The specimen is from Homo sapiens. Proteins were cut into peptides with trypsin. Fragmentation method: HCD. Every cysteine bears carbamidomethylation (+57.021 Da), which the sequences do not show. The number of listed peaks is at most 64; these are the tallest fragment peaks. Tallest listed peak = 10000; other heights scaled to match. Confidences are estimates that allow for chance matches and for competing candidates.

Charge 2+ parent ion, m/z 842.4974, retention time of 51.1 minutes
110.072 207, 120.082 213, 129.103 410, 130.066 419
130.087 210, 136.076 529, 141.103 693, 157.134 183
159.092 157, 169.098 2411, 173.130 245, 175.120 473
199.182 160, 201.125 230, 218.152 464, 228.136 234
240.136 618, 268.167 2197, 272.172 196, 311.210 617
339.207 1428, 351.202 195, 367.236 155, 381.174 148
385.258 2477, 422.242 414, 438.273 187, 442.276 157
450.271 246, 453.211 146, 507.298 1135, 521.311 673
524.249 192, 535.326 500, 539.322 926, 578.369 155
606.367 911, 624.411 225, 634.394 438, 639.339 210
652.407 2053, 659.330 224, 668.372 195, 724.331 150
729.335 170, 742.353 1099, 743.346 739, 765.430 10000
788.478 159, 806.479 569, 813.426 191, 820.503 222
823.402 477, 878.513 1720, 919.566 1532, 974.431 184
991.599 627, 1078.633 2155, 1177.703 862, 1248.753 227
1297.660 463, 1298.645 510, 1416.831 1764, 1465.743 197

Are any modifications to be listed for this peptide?
No modifications to list.

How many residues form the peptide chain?
The peptide is 17 residues long.

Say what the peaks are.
[(175.120, "y1"), (385.258, "y3"), (668.372, "y6"), (765.430, "y7"), (878.513, "y8"), (991.599, "y9"), (1078.633, "y10"), (1177.703, "y11"), (1416.831, "y14"), (169.098, "b2"), (268.167, "b3"), (507.298, "b6"), (606.367, "b7"), (806.479, "b9"), (919.566, "b10"), (788.478, "b9-18"), (141.103, "a2"), (578.369, "a7"), (173.130, "internal SL-28"), (201.125, "internal SL"), (240.136, "internal PAA"), (339.207, "internal AVPA"), (539.322, "internal PAAVSL")]

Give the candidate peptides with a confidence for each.
PAVPAAVSLLPPADPLR [99%]